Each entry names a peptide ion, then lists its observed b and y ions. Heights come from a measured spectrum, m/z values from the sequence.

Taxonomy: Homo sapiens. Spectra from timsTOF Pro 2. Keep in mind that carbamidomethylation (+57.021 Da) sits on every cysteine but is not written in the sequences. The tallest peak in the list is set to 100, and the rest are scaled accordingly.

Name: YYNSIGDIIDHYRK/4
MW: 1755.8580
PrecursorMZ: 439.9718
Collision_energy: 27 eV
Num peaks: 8
327.134 97 b2
441.177 37 b3
466.277 55 y3
528.209 100 b4
530.283 92 y8++
558.793 99 y9++
603.336 96 y4
797.405 9 y13++

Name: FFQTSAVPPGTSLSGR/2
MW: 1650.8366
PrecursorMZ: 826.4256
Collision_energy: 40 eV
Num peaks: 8
524.250 58 b4
682.320 44 b6
781.388 44 b7
871.463 100 y9
1041.569 17 y11
1128.601 51 y12
1229.648 28 y13
1357.707 35 y14

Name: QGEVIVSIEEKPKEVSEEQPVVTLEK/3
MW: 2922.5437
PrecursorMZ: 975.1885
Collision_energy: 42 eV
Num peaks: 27
315.130 82 b3
414.198 75 b4
490.287 63 y4
527.282 68 b5
589.356 53 y5
626.351 61 b6
679.364 100 y12++
783.922 78 b14++
785.477 8 y7
826.467 46 b8
833.457 76 b15++
856.459 59 y15++
913.535 48 y8
920.507 18 y16++
955.509 40 b9
985.028 58 y17++
1042.578 53 y9
1049.549 40 y18++
1070.044 45 b19++
1106.091 65 y19++
1149.607 92 y20++
1171.620 32 y10
1199.142 49 y21++
1212.647 50 b11
1255.684 46 y22++
1258.652 90 y11
1268.163 41 b23++

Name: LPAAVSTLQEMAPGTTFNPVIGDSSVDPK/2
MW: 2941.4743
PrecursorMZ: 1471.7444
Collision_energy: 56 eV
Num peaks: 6
539.319 100 b6
804.373 36 y8
1010.552 66 b10
1141.592 59 b11
1212.629 70 b12
1374.690 84 y13